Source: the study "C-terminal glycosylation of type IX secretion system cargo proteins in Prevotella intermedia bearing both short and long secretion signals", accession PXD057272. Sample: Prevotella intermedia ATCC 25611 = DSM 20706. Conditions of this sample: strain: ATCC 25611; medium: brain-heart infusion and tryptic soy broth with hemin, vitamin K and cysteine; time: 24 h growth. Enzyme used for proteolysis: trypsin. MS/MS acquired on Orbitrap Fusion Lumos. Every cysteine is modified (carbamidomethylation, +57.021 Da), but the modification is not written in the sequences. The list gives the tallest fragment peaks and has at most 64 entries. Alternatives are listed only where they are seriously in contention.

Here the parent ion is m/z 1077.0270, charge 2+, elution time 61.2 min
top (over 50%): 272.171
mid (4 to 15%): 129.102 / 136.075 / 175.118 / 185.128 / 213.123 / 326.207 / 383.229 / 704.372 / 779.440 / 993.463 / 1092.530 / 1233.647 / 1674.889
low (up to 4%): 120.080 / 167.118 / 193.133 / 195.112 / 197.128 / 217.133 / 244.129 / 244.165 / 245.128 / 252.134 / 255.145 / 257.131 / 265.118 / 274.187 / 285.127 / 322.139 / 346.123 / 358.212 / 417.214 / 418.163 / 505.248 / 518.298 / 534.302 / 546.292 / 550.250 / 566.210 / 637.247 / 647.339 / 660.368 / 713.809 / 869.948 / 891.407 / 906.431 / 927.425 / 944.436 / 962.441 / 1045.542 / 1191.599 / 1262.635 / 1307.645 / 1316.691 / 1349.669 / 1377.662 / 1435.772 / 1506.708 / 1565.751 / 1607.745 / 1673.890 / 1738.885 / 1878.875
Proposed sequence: (+42.01)-GILGYTEDAVVSSDFLGDPR
Certainty: 0.90
Mods: acetylation on the N-terminus; Theoretical neutral mass: 2152.0324 Da; Precursor error: +3.3 ppm; Share of listed intensity explained: 70%; Backbone bonds with an ion: 14 of 19; Neutral mass: 2152.039 Da; Stretches of unproven order: G1-I2, S13-D14, F15-D18
Annotation: 120.080 = imm. F; 136.075 = imm. Y; 175.118 = y1+; 185.128 = a2+; 195.112 = b2-H2O+; 213.123 = b2+; 255.145 = y2-NH3+; 265.118 = int YT; 272.171 = y2+; 322.139 = int GYT; 326.207 = b3+; 346.123 = int TED; 383.229 = b4+; 518.298 = a5+; 546.292 = b5+; 647.339 = b6+; 704.372 = y6+; 891.407 = b8+; 906.431 = y8+; 944.436 = b9-H2O+; 962.441 = b9+; 993.463 = y9+; 1092.530 = y10+; 1191.599 = y11+; 1262.635 = y12+; 1377.662 = y13+; 1506.708 = y14+; 1607.745 = y15+